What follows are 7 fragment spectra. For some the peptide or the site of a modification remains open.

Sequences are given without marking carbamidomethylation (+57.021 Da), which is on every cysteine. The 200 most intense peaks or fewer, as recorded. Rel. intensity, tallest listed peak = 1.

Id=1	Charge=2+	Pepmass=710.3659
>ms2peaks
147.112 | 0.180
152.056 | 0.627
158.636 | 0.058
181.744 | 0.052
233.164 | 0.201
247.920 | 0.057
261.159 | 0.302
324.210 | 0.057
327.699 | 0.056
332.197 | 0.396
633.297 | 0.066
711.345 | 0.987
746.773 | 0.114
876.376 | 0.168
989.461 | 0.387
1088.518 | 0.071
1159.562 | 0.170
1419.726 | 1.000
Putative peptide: IFAVLDQQDQSR
Est. probability: 90%
Elemental formula: C61H98N18O21; Protein match: non-specific serine/threonine protein kinase (CELE_E02H4.6, G5EFL7); Residues: 26-37
Fragment ions:
ion	m/z
precursor	1419.726
b3	332.197
y8	989.461
b2	261.159
a2	233.164
y10	1159.562
y7	876.376
y9	1088.518
y5	633.297

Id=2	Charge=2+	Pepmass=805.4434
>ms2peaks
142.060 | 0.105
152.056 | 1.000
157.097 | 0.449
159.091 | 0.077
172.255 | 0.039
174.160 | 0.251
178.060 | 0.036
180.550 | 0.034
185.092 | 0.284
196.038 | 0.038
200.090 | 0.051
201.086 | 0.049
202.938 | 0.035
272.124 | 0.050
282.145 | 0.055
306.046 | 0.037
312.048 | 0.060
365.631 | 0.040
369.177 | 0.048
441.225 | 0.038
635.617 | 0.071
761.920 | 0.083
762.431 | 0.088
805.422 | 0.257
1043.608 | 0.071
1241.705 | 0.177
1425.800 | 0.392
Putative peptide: SPPSPTPTLGISSGLAK
Est. probability: 90%
Elemental formula: C71H120N18O24; Protein match: Probable ATP-dependent RNA helicase spindle-E (ythc-2, Q20644); Residues: 540-556
Fragment ions:
ion	m/z
a2	157.097
y15	1425.800
b2	185.092
y13	1241.705
y16(2+)	761.920
y11	1043.608
b3	282.145
b4	369.177

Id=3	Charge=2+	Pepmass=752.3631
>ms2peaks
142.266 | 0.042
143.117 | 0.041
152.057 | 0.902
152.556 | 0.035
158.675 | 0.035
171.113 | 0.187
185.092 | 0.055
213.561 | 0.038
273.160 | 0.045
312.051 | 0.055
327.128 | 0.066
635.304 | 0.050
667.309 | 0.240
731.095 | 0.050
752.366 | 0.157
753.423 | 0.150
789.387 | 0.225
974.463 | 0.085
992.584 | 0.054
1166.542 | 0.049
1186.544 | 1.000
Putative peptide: VAFPDNASNNDLAR
Est. probability: 90%
Elemental formula: C63H98N20O23; Protein match: 26S proteasome non-ATPase regulatory subunit 3 (rpn-3, Q04908); Residues: 242-255
Fragment ions:
ion	m/z
y11	1186.544
y12(2+)	667.309
y7	789.387
b2	171.113
precursor(2+)	752.366
y9	974.463
internal PDN	327.128
a2	143.117

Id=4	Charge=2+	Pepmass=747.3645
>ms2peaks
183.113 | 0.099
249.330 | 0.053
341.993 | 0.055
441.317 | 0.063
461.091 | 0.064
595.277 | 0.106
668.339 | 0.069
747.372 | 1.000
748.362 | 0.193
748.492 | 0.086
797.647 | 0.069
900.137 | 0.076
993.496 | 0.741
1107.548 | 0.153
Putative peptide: ISGENPDLYTQTR
Est. probability: 90%
Elemental formula: C63H100N18O24; Protein match: Nuclear exosome regulator NRDE2 (nrde-2, G5EG51); Residues: 16-28
Fragment ions:
ion	m/z
y8	993.496
y9	1107.548
b2-H2O	183.113
y5	668.339

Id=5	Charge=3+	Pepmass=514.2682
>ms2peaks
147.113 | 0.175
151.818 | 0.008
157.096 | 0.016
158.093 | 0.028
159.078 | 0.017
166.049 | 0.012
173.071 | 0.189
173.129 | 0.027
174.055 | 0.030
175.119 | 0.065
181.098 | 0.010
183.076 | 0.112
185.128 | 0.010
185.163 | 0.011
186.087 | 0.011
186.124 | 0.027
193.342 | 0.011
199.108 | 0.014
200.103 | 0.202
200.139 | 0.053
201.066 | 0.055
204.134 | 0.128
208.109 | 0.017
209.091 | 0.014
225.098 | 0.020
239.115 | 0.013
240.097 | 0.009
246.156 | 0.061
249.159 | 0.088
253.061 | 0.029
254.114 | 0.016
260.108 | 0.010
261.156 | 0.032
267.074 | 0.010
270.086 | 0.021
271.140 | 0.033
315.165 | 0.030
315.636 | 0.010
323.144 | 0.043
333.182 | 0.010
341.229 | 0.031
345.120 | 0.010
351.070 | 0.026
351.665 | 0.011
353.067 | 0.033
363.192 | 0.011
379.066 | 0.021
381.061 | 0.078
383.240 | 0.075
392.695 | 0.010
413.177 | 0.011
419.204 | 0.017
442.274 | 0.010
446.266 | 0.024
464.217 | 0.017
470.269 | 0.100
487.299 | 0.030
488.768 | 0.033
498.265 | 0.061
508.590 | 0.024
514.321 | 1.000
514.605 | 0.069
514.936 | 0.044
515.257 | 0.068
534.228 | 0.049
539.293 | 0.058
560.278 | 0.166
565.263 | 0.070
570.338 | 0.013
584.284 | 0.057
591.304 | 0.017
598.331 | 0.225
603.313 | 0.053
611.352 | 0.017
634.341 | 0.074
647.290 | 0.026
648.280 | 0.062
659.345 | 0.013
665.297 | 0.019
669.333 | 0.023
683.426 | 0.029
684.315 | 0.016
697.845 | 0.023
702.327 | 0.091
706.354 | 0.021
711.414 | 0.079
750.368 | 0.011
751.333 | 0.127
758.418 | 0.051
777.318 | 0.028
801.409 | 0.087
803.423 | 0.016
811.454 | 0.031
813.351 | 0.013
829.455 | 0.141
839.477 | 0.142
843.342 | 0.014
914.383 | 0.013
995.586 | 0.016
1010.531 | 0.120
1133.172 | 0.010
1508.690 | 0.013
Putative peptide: RAIEQIQHTMEGK
Est. probability: 99%
Elemental formula: C64H109N21O21S; Protein match: Myosin-11 (nmy-1, Q20641); Residues: 1180-1192
Fragment ions:
ion	m/z
b5	598.331
y1	147.113
b7	839.477
y2	204.134
b4	470.269
y6	702.327
b6	711.414
y5	565.263
b9(2+)	539.293
b8(2+)	488.768
b3	341.229
y3-H2O	315.165
y2-H2O	186.124
precursor-NH3(3+)	508.590
b11(2+)	669.333
b12(2+)	697.845
y4	464.217
y6-H2O	684.315
y7-NH3	813.351
a5	570.338
y6(2+)	351.665
a4	442.274

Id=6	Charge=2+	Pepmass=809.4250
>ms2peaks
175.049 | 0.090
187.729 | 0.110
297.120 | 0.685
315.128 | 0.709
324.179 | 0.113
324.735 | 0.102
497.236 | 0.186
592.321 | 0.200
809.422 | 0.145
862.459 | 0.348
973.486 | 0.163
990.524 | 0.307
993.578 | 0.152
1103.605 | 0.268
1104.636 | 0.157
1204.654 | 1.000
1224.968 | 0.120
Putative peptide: EGQVTIQAQAGSLSTK
Est. probability: 90%
Elemental formula: C67H116N20O26; Protein match: BIG2 domain-containing protein (npp-12, P91495); Residues: 800-815
Fragment ions:
ion	m/z
y12	1204.654
b3	315.128
b3-H2O	297.120
y9	862.459
y10	990.524
y11	1103.605
y6	592.321
b5-H2O	497.236
y10-NH3	973.486
precursor(2+)	809.422

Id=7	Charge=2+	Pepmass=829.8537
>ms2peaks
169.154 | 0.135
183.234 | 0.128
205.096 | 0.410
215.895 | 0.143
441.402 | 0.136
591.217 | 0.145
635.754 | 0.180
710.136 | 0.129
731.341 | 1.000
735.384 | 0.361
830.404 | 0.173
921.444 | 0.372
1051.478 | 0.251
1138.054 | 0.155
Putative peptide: FGSSDDEGETETSVAK
Est. probability: 60%
Fragment ions:
ion	m/z
b2	205.096
y9	921.444
y7	735.384

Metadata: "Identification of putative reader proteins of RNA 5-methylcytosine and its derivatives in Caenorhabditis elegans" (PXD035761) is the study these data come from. The origin of the sample is Caenorhabditis elegans. Cleaved with trypsin. Instrument for these spectra: Q Exactive. Fragments with a clear isotope pattern were recalculated as singly charged ions.